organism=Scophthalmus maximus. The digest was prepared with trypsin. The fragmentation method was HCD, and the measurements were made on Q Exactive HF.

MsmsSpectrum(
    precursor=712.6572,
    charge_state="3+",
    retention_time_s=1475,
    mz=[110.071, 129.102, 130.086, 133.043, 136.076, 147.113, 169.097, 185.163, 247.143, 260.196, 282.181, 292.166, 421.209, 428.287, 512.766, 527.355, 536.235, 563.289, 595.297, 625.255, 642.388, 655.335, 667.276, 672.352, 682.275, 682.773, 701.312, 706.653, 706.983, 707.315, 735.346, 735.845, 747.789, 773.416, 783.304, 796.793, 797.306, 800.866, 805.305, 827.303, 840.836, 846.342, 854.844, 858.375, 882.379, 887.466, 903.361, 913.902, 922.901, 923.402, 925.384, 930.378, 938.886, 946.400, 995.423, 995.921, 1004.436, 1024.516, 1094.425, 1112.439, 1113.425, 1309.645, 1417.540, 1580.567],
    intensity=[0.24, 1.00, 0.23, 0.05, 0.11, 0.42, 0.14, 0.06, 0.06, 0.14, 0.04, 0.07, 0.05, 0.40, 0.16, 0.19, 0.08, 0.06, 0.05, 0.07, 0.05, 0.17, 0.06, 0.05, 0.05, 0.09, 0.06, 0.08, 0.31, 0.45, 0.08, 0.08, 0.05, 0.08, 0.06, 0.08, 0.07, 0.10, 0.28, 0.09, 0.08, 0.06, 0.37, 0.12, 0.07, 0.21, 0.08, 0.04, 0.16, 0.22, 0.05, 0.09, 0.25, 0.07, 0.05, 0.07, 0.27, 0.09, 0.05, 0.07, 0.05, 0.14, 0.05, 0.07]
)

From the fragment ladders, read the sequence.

Converting the precursor at m/z 712.6572 (3+) to neutral mass gives 2134.950 Da.

Reading from the C-terminal end, the y series starts at water plus a proton (19.018):
y1 147.113: +128.095 = K
y2 260.196: +113.083 = L/I
y4 428.287: +168.091 = tentatively A + P, order unknown
y5 527.355: +99.068 = V
y6 642.388: +115.033 = D
y7 773.416: +131.028 = M
y8 887.466: +114.050 = N
y9 1024.516: +137.050 = H
y(n) 1309.645: +285.129 = tentatively E + R, or V + W, order unknown
From the end of the y ladder to the whole peptide (MH+): 826.31 = a stretch of undetermined residues

In the b series, reading runs from the N-terminus and begins at a proton (1.007):
b2 292.166: +291.159 = tentatively K + Y, order unknown
b3 421.209: +129.043 = E
b4 536.235: +115.026 = D
b5 667.276: +131.041 = M
b6 827.303: +160.027 = C(+57.02)
b(n) 1112.439: +285.136 = tentatively E + R, or V + W, order unknown

These steps get as far as (291.159 Da)EDMC[+57.0215](285.136 Da)HNMDV(168.091 Da)LK, leaving the gaps open. L = Leu or Ile.

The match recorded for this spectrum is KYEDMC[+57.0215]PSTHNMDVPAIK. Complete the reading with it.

The gap of 291.159 is KY, calculated 291.158.
The gap of 285.136 is PST, calculated 285.132.
The gap of 168.091 is PA, calculated 168.090.
Calculated mass 2134.949 Da; observed 2134.950 Da.

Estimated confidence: 99%
Labelled peaks:
- 147.113: y1+
- 260.196: y2+
- 428.287: y4+
- 527.355: y5+
- 642.388: y6+
- 773.416: y7+
- 887.466: y8+
- 1024.516: y9+
- 512.766: y9++
- 563.289: y10++
- 1309.645: y12+
- 655.335: y12++
- 735.346: y13++
- 800.866: y14++
- 858.375: y15++
- 922.901: y16++
- 1004.436: y17++
- 292.166: b2+
- 421.209: b3+
- 536.235: b4+
- 667.276: b5+
- 827.303: b6+
- 1112.439: b9+
- 625.255: b10++
- 682.275: b11++
- 747.789: b12++
- 805.305: b13++
- 854.844: b14++
- 903.361: b15++
- 938.886: b16++
- 995.423: b17++
- 129.102: y1-H2O+
- 130.086: y1-NH3+
- 913.902: y16-H2O++
- 995.921: y17-NH3++
- 1094.425: b9-H2O+
- 796.793: b13-NH3++
- 930.378: b16-NH3++
- 706.653: precursor-H2O+++
- 706.983: precursor-NH3+++
- 169.097: int. PA
- 282.181: int. PAI
- 110.071: Imm-H
- 133.043: Imm-C(cam)
- 136.076: Imm-Y
- 707.315: precursor-NH3+++ iso1
- 735.845: y13++ iso1
- 923.402: y16++ iso1